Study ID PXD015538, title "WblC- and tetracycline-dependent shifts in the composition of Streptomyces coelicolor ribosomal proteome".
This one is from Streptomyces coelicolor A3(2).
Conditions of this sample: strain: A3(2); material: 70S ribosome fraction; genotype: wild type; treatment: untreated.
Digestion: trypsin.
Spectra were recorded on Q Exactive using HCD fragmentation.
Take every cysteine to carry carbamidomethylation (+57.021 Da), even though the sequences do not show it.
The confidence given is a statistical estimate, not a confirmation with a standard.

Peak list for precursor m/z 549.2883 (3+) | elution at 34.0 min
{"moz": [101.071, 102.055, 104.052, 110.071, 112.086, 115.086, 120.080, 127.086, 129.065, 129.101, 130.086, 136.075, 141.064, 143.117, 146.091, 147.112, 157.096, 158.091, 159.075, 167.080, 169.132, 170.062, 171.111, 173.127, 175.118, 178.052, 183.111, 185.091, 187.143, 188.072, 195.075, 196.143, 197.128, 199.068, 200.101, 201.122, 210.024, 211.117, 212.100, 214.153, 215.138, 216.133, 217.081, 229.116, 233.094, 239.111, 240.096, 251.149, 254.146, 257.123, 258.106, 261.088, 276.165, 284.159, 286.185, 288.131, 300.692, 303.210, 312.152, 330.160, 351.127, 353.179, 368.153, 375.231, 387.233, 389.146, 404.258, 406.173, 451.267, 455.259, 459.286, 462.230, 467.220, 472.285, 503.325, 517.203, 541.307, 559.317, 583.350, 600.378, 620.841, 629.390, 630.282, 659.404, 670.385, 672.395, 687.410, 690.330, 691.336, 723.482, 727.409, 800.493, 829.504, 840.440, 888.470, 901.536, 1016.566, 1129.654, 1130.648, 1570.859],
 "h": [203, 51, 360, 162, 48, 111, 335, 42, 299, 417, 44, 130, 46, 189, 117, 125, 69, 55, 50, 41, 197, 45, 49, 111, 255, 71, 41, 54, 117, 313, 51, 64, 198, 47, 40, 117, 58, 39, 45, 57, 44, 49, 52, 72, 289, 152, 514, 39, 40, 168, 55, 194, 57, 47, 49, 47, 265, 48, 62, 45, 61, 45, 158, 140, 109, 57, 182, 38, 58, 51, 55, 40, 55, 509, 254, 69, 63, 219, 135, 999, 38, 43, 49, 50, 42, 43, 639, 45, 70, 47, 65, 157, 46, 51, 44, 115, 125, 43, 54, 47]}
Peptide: MEQQLDTLSPVTRK (prob. 99%)
Theoretical neutral mass: 1644.8505 Da; Precursor mass error: -4.5 ppm; Bond coverage: 12 of 13; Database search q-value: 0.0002; Observed mass: 1644.843 Da; Residues whose order the peaks leave open: M1-E2
Peak identities:
- 101.071: Imm-Q
- 102.055: Imm-E
- 104.052: Imm-M
- 112.086: Imm-R-NH3
- 129.101: y1-H2O
- 130.086: y1-NH3
- 147.112: y1
- 233.094: a2
- 261.088: b2
- 284.159: int. SPV
- 286.185: y2-NH3
- 300.692: y5^2
- 303.210: y2
- 387.233: y3-NH3
- 389.146: b3
- 404.258: y3
- 451.267: y8^2
- 503.325: y4
- 517.203: b4
- 583.350: y5-NH3
- 600.378: y5
- 620.841: y11-NH3^2
- 630.282: b5
- 670.385: y6-NH3
- 687.410: y6
- 800.493: y7
- 901.536: y8
- 1016.566: y9
- 1129.654: y10
- 1130.648: y10 isotope